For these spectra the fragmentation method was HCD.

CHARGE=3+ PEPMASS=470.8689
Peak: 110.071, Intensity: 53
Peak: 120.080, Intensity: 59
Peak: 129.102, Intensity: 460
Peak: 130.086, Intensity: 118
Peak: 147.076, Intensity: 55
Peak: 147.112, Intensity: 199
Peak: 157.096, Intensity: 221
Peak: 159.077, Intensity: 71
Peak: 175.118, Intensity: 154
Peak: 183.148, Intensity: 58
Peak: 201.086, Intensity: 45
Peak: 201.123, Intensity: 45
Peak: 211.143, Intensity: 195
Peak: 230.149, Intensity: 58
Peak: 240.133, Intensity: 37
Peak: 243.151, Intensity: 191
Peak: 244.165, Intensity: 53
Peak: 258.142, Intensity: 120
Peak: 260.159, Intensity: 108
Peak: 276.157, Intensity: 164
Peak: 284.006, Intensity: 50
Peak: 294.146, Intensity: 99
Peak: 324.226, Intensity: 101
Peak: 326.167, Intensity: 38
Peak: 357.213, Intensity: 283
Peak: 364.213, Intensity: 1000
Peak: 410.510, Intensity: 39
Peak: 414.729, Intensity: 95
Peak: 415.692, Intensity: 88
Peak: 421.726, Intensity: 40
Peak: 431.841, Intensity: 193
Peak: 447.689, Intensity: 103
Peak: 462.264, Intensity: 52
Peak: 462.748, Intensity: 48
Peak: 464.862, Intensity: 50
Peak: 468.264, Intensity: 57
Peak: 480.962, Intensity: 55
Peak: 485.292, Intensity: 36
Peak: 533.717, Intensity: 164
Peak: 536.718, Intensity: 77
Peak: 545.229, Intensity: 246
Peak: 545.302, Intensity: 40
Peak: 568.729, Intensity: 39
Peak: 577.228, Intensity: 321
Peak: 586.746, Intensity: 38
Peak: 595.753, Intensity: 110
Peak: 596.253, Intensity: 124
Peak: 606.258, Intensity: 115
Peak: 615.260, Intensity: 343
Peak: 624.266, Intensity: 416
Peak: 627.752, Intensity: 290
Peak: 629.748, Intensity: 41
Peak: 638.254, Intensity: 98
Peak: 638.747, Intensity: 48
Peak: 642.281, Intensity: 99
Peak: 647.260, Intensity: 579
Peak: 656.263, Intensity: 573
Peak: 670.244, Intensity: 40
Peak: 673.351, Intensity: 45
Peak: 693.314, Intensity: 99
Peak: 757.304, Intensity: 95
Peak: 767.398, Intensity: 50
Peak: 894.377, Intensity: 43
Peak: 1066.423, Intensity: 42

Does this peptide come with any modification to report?
Yes, this peptide carries oxidation on M12.

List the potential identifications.
* VGTSGDHDNSFM[+15.9949]K	0.99

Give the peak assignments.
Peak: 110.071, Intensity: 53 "imm H"
Peak: 120.080, Intensity: 59 "imm F"
Peak: 129.102, Intensity: 460 "a2+"
Peak: 130.086, Intensity: 118 "y1-NH3+"
Peak: 147.076, Intensity: 55 "?"
Peak: 147.112, Intensity: 199 "y1+"
Peak: 157.096, Intensity: 221 "b2+"
Peak: 159.077, Intensity: 71 "GT internal"
Peak: 175.118, Intensity: 154 "?"
Peak: 183.148, Intensity: 58 "?"
Peak: 201.086, Intensity: 45 "?"
Peak: 201.123, Intensity: 45 "?"
Peak: 211.143, Intensity: 195 "?"
Peak: 230.149, Intensity: 58 "a3+"
Peak: 240.133, Intensity: 37 "b3-H2O+"
Peak: 243.151, Intensity: 191 "?"
Peak: 244.165, Intensity: 53 "?"
Peak: 258.142, Intensity: 120 "b3+"
Peak: 260.159, Intensity: 108 "?"
Peak: 276.157, Intensity: 164 "?"
Peak: 284.006, Intensity: 50 "?"
Peak: 294.146, Intensity: 99 "y2+"
Peak: 324.226, Intensity: 101 "?"
Peak: 326.167, Intensity: 38 "?"
Peak: 357.213, Intensity: 283 "?"
Peak: 364.213, Intensity: 1000 "?"
Peak: 410.510, Intensity: 39 "?"
Peak: 414.729, Intensity: 95 "?"
Peak: 415.692, Intensity: 88 "y7-CH4SO++"
Peak: 421.726, Intensity: 40 "?"
Peak: 431.841, Intensity: 193 "?"
Peak: 447.689, Intensity: 103 "y7++"
Peak: 462.264, Intensity: 52 "?"
Peak: 462.748, Intensity: 48 "?"
Peak: 464.862, Intensity: 50 "precursor-H2O+++"
Peak: 468.264, Intensity: 57 "?"
Peak: 480.962, Intensity: 55 "?"
Peak: 485.292, Intensity: 36 "?"
Peak: 533.717, Intensity: 164 "y9++"
Peak: 536.718, Intensity: 77 "?"
Peak: 545.229, Intensity: 246 "y10-CH4SO++"
Peak: 545.302, Intensity: 40 "?"
Peak: 568.729, Intensity: 39 "?"
Peak: 577.228, Intensity: 321 "y10++"
Peak: 586.746, Intensity: 38 "?"
Peak: 595.753, Intensity: 110 "y11-CH4SO++"
Peak: 596.253, Intensity: 124 "y11-CH4SO++ isotope"
Peak: 606.258, Intensity: 115 "?"
Peak: 615.260, Intensity: 343 "?"
Peak: 624.266, Intensity: 416 "y5-H2O+"
Peak: 627.752, Intensity: 290 "y11++"
Peak: 629.748, Intensity: 41 "?"
Peak: 638.254, Intensity: 98 "?"
Peak: 638.747, Intensity: 48 "?"
Peak: 642.281, Intensity: 99 "y5+"
Peak: 647.260, Intensity: 579 "y12-H2O++"
Peak: 656.263, Intensity: 573 "y12++"
Peak: 670.244, Intensity: 40 "?"
Peak: 673.351, Intensity: 45 "?"
Peak: 693.314, Intensity: 99 "y6-CH4SO+"
Peak: 757.304, Intensity: 95 "y6+"
Peak: 767.398, Intensity: 50 "?"
Peak: 894.377, Intensity: 43 "y7+"
Peak: 1066.423, Intensity: 42 "y9+"

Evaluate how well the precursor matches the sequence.
With a calculated m/z of 470.8700, the error comes to -2.3 ppm.

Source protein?
POTE ankyrin domain family member B3 (POTEB3, A0JP26), residues 80 to 92 (shared; other genes: 1).

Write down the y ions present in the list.
y1, y2, y5, y6, y7, y9, y10, y11 and y12.

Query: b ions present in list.
b2 and b3.